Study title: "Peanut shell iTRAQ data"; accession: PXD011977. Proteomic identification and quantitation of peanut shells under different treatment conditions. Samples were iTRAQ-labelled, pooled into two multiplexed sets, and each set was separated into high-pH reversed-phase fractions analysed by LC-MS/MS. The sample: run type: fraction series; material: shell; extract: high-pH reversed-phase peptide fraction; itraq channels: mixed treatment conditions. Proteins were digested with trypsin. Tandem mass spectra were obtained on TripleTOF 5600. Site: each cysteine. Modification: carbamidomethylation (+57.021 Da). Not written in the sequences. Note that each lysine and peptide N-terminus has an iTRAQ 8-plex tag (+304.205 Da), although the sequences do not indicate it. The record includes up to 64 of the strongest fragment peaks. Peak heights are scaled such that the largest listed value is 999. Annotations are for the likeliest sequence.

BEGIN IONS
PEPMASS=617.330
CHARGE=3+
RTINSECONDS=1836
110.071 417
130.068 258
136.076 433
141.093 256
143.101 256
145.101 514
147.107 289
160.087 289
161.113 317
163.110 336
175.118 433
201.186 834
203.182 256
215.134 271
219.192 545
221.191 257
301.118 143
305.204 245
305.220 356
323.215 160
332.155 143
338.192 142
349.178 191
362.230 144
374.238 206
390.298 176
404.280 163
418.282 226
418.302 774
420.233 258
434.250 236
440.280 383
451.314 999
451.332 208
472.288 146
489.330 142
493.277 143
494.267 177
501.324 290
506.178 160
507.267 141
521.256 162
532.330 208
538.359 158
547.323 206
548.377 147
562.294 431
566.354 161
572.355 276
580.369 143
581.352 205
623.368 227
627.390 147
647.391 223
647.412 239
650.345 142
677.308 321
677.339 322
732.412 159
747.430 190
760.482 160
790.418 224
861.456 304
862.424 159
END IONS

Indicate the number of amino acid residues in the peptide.
It contains 14 residues.

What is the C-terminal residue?
The residue is arginine (R).

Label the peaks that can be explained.
- 175.118: y1
- 349.178: y3
- 562.294: y5
- 677.308: y6
- 790.418: y7
- 861.456: y8
- 418.302: b1
- 647.412: b3
- 760.482: b4
- 332.155: y3-NH3
- 501.324: b2-H2O
- 390.298: a1

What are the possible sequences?
ITQLNDAIDNVSSR
Reliability: 0.99